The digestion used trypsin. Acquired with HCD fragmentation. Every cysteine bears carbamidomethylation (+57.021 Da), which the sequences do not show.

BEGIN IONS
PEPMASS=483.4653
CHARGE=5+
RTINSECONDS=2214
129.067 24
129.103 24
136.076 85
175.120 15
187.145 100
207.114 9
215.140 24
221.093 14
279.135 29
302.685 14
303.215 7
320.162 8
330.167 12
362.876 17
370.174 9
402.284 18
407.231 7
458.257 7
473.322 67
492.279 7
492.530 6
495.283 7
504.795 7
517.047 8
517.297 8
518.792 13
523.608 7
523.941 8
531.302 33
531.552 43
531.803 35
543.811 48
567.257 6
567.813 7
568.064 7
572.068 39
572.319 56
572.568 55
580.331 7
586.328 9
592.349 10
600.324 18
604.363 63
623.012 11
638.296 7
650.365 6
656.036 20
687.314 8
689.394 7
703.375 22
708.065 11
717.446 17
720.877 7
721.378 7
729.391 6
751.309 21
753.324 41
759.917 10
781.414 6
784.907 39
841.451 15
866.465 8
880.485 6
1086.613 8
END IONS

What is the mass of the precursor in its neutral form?
From (m/z − 1.00728) × 5 we get 2412.290 Da.

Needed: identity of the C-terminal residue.
Arginine, written R.

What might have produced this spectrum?
1. GAYGVVEKMRHVPSGQIMAVKR [0.99]

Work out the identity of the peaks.
129.067 = b2; 136.076 = Y immonium; 175.120 = y1; 302.685 = y5++; 303.215 = y2; 320.162 = int YGV; 362.876 = y10+++; 370.174 = int PSGQ; 402.284 = y3; 473.322 = y4; 495.283 = y9++; 523.608 = b15+++; 523.941 = b15+++ isotope; 543.811 = y10++; 604.363 = y5; 623.012 = y16+++; 656.036 = y17+++; 708.065 = y19+++; 717.446 = y6; 784.907 = b15++; 1086.613 = y10